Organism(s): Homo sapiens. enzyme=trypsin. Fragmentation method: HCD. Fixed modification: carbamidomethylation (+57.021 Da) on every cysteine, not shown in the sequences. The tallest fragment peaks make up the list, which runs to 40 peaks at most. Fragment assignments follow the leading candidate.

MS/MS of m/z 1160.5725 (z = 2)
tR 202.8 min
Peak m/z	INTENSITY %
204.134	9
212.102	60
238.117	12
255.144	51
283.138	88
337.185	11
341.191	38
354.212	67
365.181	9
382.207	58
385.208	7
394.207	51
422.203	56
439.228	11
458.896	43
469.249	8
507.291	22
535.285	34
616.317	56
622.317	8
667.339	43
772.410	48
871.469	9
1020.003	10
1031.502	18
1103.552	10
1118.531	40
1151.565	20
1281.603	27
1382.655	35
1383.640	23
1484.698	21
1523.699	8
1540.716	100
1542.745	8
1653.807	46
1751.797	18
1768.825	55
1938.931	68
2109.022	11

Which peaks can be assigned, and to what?
y2+ at 204.13 | y3+ at 341.19 | a4+ at 354.21 | b4+ at 382.21 | b5+ at 439.23 | y4+ at 469.25 | y5+ at 616.32 | b7+ at 667.34 | y7+ at 772.41 | y8+ at 871.47 | y9+ at 1031.50 | y10+ at 1118.53 | precursor-H2O++ at 1151.57 | y11+ at 1281.60 | y12+ at 1382.66 | y14-NH3+ at 1523.70 | y14+ at 1540.72 | y15+ at 1653.81 | y16-NH3+ at 1751.80 | y16+ at 1768.83 | y18+ at 1938.93

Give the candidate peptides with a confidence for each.
[+43.0058]-GPAIGIDLGTTYSCVGVFQHGK
P(correct): 0.99

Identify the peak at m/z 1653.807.
m/z 1653.807 represents y15+, namely the last 15 residues (LGTTYSCVGVFQHGK), charge 1+.